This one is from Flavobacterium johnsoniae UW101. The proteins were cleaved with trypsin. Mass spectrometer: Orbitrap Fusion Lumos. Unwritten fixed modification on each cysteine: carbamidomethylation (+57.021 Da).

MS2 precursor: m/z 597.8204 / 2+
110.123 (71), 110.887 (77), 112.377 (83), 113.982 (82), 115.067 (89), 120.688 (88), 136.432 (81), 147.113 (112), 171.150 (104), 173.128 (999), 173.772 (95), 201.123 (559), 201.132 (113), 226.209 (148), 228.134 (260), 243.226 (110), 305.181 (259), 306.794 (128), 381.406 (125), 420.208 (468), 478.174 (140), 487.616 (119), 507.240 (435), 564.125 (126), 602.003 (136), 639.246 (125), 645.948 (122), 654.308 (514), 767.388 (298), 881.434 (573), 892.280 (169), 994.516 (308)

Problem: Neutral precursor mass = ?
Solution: Mass (neutral) 1193.626 Da, computed as (m/z − 1.00728) × 2.

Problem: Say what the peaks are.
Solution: 147.113 = y1+, 305.181 = y3+, 420.208 = y4+, 507.240 = y5+, 654.308 = y6+, 767.388 = y7+, 881.434 = y8+, 994.516 = y9+, 201.123 = b2+, 173.128 = a2+, 228.134 = internal-IN

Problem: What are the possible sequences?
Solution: SLINLFSN(deam)GTK (98%)